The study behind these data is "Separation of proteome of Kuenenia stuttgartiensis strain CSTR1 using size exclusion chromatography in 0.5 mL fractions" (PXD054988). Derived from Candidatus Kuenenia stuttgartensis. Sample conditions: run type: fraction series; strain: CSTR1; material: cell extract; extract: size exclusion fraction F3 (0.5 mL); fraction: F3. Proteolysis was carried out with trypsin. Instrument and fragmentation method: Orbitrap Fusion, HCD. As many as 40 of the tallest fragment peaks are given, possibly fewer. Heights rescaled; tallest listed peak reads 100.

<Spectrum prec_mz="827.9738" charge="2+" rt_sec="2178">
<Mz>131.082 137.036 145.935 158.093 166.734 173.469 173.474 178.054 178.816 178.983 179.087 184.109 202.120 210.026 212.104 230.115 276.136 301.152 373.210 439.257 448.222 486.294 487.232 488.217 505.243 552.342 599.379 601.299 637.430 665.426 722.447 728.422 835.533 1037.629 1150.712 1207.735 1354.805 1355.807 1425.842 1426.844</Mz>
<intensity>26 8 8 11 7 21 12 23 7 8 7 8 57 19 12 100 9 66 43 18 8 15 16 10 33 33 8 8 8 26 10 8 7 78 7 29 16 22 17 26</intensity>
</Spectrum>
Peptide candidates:
1) (+57.02)-TAAFGLPVLELLPEK [weak]
Annotation:
131.082: a(1)
202.120: a(2)
212.104: b(2)-H2O
230.115: b(2)
276.136: int(AFG)
301.152: b(3)
373.210: y(3)
439.257: int(PVLE)
448.222: b(4)
486.294: y(4)
487.232: b(5)-H2O
505.243: b(5)
552.342: int(PVLEL)
599.379: y(5)
665.426: int(PVLELL)
728.422: y(6)
1037.629: y(9)
1150.712: y(10)
1207.735: y(11)
1354.805: y(12)
1355.807: y(12) M+1
1425.842: y(13)
1426.844: y(13) M+1